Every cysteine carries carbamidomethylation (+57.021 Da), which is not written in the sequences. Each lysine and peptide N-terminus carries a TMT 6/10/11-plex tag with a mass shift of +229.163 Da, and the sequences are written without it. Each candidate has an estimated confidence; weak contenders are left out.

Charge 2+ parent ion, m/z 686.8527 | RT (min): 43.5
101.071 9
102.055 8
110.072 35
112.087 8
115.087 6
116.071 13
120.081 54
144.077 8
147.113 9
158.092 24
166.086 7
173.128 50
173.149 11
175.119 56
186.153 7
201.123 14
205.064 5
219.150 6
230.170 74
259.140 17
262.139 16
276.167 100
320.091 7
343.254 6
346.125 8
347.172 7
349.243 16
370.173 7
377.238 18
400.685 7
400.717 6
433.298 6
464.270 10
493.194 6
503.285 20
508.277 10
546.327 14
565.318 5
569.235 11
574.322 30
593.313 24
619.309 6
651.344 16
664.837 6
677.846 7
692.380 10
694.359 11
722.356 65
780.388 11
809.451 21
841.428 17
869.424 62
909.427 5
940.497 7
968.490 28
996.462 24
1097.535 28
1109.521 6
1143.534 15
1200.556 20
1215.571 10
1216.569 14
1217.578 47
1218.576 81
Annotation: 175.119 y1 +R, 276.167 y2 +T, 651.344 y5 +FVE, 780.388 y6 +E, 909.427 y7 +E, 996.462 y8 +S, 377.238 b1 +F, 464.270 b2 +S, 593.313 b3 +E, 722.356 b4 +E, 869.424 b5 +F, 968.490 b6 +V, 1097.535 b7 +E, 158.092 y1-NH3, 259.140 y2-NH3, 349.243 a1, 565.318 a3, 694.359 a4, 841.428 a5, 940.497 a6, 677.846 precursor-H2O(2+), 346.125 internal SEE, 493.194 internal SEEF, 102.055 immonium E, 112.087 immonium R-NH3, 120.081 immonium F, 230.170 intact tag
Possible identities:
1) FSEEFVETR 99%
Modifications: only the fixed ones | Precursor mass error: +2.6 ppm | Explained intensity: 56% | Bond coverage: 8 of 8 | Source protein: Sorting nexin-30 (Snx30, A0A0G2JUF2) | Stretches of unproven order: none

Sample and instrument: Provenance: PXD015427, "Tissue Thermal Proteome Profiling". organism=Rattus norvegicus. The peptides come from proteins digested with trypsin. The instrument was Q Exactive, and the fragmentation method was HCD.